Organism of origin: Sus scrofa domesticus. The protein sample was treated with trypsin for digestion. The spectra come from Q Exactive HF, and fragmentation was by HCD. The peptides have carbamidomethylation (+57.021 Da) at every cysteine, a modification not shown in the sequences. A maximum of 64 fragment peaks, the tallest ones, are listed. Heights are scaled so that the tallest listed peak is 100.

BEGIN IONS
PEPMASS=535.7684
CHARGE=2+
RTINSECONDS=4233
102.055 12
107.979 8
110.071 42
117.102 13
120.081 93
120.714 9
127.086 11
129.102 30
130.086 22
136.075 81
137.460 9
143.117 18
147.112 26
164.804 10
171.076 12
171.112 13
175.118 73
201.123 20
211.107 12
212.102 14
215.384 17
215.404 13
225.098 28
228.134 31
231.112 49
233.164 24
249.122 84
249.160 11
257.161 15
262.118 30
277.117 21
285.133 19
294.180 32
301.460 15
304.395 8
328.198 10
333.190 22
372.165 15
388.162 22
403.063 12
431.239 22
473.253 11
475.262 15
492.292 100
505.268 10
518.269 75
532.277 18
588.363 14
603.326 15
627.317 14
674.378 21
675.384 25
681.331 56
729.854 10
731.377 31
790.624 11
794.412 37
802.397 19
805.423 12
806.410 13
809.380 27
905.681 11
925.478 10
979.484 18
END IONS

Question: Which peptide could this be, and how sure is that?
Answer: EFLYSHFK
P(correct): 99%
Next best: n/a

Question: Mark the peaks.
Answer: 102.055 -> a1 | 110.071 -> imm H | 120.081 -> imm F | 129.102 -> y1-H2O | 130.086 -> y1-NH3 | 136.075 -> imm Y | 147.112 -> y1 | 249.122 -> a2 | 277.117 -> b2 | 294.180 -> y2 | 372.165 -> int SHF | 388.162 -> int YSH | 431.239 -> y3 | 518.269 -> y4 | 681.331 -> y5 | 794.412 -> y6